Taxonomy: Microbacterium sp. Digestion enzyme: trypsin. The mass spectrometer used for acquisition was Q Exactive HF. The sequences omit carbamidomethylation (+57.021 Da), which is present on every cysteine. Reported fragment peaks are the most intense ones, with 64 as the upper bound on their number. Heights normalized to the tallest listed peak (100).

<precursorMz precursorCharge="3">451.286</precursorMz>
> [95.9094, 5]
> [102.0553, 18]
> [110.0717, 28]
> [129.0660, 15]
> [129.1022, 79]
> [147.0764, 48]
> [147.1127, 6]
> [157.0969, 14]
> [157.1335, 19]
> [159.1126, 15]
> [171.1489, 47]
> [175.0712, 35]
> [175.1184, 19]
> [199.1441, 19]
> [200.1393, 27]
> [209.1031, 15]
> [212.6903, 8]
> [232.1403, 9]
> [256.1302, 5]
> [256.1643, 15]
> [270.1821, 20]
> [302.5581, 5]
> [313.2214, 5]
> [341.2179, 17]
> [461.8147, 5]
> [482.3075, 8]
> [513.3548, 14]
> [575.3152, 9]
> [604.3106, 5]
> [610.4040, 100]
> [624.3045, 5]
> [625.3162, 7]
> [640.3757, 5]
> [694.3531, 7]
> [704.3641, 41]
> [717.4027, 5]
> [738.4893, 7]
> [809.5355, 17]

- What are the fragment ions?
  - 147.11: y1+ +K
- 513.35: y4+ +PIR
- 610.40: y5+ +P
- 809.54: y7+ +AK
- 461.81: y8++ +I
- 175.07: b2+ +SS
- 129.10: y1-H2O+
- 200.14: y3-NH3++
- 256.13: b3-H2O+
- 147.08: a2+
- 256.16: int(VGV)
- 270.18: int(GVI)
- 313.22: int(IAK)
- 341.22: int(GVIA)

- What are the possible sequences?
  SSVGVIAKPPIRK (prob. 99%)

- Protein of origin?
  Dihydrolipoamide acetyltransferase component of pyruvate dehydrogenase complex (MLI01_03260, A0A4Y4B106, Microbacterium maritypicum), residues 127 to 139; number of other genes with the same peptide: 3.

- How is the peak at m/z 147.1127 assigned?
  The peak at m/z 147.1127 is y1+: the last residue (K), charge 1+.